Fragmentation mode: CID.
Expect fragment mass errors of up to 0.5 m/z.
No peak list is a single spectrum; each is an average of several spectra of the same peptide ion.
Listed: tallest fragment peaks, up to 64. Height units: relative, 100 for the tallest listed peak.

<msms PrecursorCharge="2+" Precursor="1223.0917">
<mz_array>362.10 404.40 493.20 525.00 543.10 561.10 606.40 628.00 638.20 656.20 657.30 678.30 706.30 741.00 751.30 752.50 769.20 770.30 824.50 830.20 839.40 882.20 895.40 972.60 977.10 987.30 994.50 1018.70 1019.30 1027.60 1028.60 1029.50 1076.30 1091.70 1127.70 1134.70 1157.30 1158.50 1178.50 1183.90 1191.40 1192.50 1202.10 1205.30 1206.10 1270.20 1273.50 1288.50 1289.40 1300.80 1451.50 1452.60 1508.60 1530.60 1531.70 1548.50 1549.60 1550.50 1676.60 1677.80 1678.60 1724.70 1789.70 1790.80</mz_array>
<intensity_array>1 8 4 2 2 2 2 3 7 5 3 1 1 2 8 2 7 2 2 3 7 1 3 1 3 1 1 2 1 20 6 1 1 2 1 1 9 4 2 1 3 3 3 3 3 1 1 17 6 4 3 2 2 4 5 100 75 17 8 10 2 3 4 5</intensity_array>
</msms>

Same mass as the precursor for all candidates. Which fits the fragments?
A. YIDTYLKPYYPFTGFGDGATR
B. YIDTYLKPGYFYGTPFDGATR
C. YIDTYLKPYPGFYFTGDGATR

C

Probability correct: 99%
Fragment matches: 987.30 -> y_9 | 1191.40 -> y_11 | 1288.50 -> y_12 | 1451.50 -> y_13 | 1548.50 -> y_14 | 1676.60 -> y_15 | 1789.70 -> y_16 | 895.40 -> y_16++ | 1027.60 -> y_18++ | 493.20 -> b_4 | 656.20 -> b_5 | 769.20 -> b_6 | 1157.30 -> b_9 | 1530.60 -> y_14-H2O | 638.20 -> b_5-H2O | 751.30 -> b_6-H2O | 657.30 -> b_5 isotope | 770.30 -> b_6 isotope | 1158.50 -> b_9 isotope | 1192.50 -> y_11 isotope | 1289.40 -> y_12 isotope | 1452.60 -> y_13 isotope | 1549.60 -> y_14 isotope | 1790.80 -> y_16 isotope